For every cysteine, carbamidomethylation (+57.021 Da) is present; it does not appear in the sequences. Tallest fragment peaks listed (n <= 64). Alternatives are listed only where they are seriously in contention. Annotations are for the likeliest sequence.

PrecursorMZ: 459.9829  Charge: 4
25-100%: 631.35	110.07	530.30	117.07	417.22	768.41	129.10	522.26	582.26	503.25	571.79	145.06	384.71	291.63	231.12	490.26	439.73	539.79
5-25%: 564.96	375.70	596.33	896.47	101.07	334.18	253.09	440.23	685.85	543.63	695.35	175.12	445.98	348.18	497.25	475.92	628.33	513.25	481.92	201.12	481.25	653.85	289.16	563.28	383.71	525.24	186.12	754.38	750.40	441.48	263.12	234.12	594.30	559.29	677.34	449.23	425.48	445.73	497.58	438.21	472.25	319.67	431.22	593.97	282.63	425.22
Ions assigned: 101.07: imm. Q; 110.07: imm. H; 117.07: a2; 145.06: b2; 175.12: y1; 186.12: internal-GK; 234.12: b5^2+; 253.09: internal-HD; 282.63: b6-18^2+; 289.16: y2; 291.63: b6^2+; 348.18: b7^2+; 375.70: y6-18^2+; 384.71: y6^2+; 417.22: y3; 438.21: internal-GKHD; 439.73: y7-18^2+; 440.23: y7-17^2+; 445.73: y15^4+; 445.98: y15^4+ 13C; 449.23: b5-18; 490.26: y8-64^2+; 503.25: y12^3+; 513.25: y8-18^2+; 522.26: y8^2+; 530.30: y4; 539.79: y9-64^2+; 563.28: y9-17^2+; 564.96: y14^3+; 571.79: y9^2+; 582.26: b6; 593.97: y15^3+; 594.30: y15^3+ 13C; 596.33: y10-64^2+; 628.33: y10^2+; 631.35: y5; 653.85: y11-64^2+; 677.34: b7-18; 685.85: y11^2+; 695.35: b7; 750.40: y6-18; 754.38: y12^2+; 768.41: y6; 896.47: y7
Call: GSGKHDLVM(+15.99)QHTLQNR
Certainty: near certain, 99%
Competing matches: none in contention
Modified residues: oxidation on M9; Formula: C75H125N27O25S; Mass error: -1.9 ppm; Intensity explained: 78%; Source protein: Mitochondrial escape protein 2 (YME2, P32843); Protein positions: 390-405; Neutral mass: 1835.902 Da

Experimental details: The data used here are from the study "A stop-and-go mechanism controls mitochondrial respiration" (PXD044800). The sample is from Saccharomyces cerevisiae. Conditions of this sample: material: mitochondria. Protease used: trypsin. Spectra from Orbitrap Exploris 480.